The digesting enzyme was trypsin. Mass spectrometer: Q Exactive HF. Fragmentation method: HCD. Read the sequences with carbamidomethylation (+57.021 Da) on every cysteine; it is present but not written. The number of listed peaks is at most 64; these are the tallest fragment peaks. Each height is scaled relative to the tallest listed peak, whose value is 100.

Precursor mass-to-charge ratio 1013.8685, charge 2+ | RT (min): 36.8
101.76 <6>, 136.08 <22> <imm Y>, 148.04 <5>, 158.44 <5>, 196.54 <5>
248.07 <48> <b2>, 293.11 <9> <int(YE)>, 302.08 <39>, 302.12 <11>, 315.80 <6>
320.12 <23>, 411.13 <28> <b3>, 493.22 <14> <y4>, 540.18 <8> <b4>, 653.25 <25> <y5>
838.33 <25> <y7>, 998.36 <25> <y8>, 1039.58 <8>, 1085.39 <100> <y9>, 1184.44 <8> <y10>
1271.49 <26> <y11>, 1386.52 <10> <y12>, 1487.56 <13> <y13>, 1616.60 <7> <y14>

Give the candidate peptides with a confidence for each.
SCYETDSVSCGQCGTCR
How sure: 99%

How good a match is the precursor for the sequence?
The error is -3.0 ppm, given a calculated m/z of 1013.8715.

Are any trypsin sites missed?
There are none.